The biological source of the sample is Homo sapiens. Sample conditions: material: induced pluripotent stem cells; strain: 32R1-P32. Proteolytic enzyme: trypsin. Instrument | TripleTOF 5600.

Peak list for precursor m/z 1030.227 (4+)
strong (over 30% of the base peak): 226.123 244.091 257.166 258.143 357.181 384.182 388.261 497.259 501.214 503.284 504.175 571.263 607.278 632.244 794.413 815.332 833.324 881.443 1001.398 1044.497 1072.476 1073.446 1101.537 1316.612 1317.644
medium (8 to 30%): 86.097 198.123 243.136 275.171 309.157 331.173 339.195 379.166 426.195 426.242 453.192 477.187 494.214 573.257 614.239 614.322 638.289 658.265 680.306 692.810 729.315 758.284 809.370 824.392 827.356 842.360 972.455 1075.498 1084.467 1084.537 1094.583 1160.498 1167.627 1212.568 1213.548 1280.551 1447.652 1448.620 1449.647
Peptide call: AGSC[+57.0215]QQGSGPAASAATASPQLSSEIENLMSQGYSYQDIQK (0.90)
Modified residues: carbamidomethylation on C4; Monoisotopic mass: 4116.8641 Da; Matched intensity: 38%; Protein: E3 ubiquitin-protein ligase CBL (CBL, P22681); Location: 837-876; Order not fixed by the main ion series: A1-Q6, G7-G9, P10-A11, A12-L28, S30-Q31, Y35-Q36, Q39-K40
Ion assignments:
  1101.537 y9
  833.324 b9
  881.443 y7
  258.143 y2-NH3
  1044.497 y8
  1316.612 y11
  632.244 b6
  1001.398 b11
  388.261 y3
  503.284 y4
  794.413 y6
  86.097 imm. L/I
  243.136 y4-H2O++
  758.284 b8-H2O
  1212.568 y10-NH3
  275.171 y2
  614.322 y5-NH3
  1447.652 y12
  614.239 b6-H2O